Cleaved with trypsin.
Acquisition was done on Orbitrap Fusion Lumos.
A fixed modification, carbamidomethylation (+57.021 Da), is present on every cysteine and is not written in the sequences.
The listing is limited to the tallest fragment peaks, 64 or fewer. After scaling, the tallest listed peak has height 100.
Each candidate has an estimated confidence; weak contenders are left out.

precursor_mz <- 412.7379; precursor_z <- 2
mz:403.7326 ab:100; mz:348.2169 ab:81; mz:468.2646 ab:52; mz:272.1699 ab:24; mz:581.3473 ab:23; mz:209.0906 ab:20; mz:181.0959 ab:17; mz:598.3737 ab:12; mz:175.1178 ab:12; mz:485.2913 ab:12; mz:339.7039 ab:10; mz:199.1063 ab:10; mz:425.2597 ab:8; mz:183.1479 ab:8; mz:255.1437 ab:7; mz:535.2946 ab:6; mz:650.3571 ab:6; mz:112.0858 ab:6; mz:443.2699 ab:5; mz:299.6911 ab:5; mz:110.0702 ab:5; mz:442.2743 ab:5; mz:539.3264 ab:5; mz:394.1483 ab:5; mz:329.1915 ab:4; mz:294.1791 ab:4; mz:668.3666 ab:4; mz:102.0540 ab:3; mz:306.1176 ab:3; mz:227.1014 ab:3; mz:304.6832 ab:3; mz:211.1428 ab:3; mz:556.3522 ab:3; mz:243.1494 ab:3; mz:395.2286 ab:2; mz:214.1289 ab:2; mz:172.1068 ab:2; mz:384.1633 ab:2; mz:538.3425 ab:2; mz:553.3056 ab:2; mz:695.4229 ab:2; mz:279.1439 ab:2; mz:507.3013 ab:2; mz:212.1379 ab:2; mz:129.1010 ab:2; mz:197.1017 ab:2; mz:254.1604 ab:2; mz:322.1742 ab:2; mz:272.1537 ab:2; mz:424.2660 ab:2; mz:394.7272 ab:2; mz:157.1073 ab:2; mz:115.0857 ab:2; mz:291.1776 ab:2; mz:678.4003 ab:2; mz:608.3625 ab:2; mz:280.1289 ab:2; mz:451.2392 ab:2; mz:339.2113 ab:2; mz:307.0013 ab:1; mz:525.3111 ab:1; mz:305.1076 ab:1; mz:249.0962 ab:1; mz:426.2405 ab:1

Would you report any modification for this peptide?
No modification to report.

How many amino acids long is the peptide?
Its length is 7 residues.

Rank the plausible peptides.
- EPIGRPR (prob. 0.95)

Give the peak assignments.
{"y1": 175.1178, "y2": 272.1699, "y4": 485.2913, "y4++": 243.1494, "y5": 598.3737, "y5++": 299.6911, "y6": 695.4229, "y6++": 348.2169, "b2": 227.1014, "b5": 553.3056, "b6": 650.3571, "y1-H2O": 157.1073, "y2-H2O": 254.1604, "y2-NH3": 255.1437, "y4-NH3": 468.2646, "y5-NH3": 581.3473, "y5-NH3++": 291.1776, "y6-NH3": 678.4003, "y6-NH3++": 339.7039, "b2-H2O": 209.0906, "b3-H2O": 322.1742, "b5-H2O": 535.2946, "a1": 102.0540, "a2": 199.1063, "a5": 525.3111, "prec-H2O++": 403.7326, "int. PI-CO": 183.1479, "int. PI": 211.1428, "int. GR": 214.1289, "int. PIGR": 424.2660, "imm. R-NH3": 112.0858}